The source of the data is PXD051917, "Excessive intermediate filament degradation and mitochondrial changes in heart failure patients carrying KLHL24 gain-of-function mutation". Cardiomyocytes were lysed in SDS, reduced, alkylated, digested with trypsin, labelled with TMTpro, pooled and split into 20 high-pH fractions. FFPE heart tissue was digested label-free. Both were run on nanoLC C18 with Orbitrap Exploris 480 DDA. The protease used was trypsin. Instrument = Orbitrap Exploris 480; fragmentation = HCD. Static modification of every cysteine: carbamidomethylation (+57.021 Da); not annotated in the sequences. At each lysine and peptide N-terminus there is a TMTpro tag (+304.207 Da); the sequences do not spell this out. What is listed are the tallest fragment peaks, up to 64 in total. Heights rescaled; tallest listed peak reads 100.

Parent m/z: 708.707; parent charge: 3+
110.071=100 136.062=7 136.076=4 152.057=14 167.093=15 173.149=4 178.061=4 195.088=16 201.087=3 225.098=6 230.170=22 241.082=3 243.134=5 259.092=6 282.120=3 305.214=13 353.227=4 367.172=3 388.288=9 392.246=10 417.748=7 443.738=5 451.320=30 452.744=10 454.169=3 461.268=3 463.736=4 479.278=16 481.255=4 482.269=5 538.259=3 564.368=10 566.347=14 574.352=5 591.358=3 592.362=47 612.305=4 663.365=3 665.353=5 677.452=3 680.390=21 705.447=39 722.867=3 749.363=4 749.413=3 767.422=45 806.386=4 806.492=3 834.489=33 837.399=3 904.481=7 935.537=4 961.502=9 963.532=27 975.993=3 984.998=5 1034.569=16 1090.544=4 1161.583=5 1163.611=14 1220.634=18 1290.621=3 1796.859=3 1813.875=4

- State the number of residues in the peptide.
  14 amino acid residues.

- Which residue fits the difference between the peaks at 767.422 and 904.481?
  The residue matching the gap of 137.059 is histidine (H), residue mass 137.059.

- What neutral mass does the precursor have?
  The value is 2123.099 Da, the product of (m/z − 1.00728) and 3.

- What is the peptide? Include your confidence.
  SSLLEEAEGHSNDK (99%)

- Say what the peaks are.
  451.32 [y1] | 566.35 [y2] | 680.39 [y3] | 767.42 [y4] | 904.48 [y5] | 452.74 [y5^2] | 961.50 [y6] | 481.26 [y6^2] | 1090.54 [y7] | 1161.58 [y8] | 1290.62 [y9] | 392.25 [b1] | 479.28 [b2] | 592.36 [b3] | 705.45 [b4] | 834.49 [b5] | 963.53 [b6] | 1034.57 [b7] | 1163.61 [b8] | 1220.63 [b9] | 722.87 [b11^2] | 837.40 [b13^2] | 663.37 [y3-NH3] | 749.41 [y4-H2O] | 443.74 [y5-H2O^2] | 461.27 [b2-H2O] | 574.35 [b3-H2O] | 564.37 [a3] | 677.45 [a4] | 806.49 [a5] | 935.54 [a6] | 167.09 [int GH-CO] | 195.09 [int GH] | 201.09 [int EA] | 225.10 [int HS] | 241.08 [int EE-H2O] | 243.13 [int LE] | 259.09 [int EE] | 282.12 [int GHS] | 454.17 [int HSND] | 110.07 [imm(H)] | 305.21 [whole tag]

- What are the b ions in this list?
  b1, b2, b3, b4, b5, b6, b7, b8, b9, b11 and b13.

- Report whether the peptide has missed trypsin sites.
  No, none.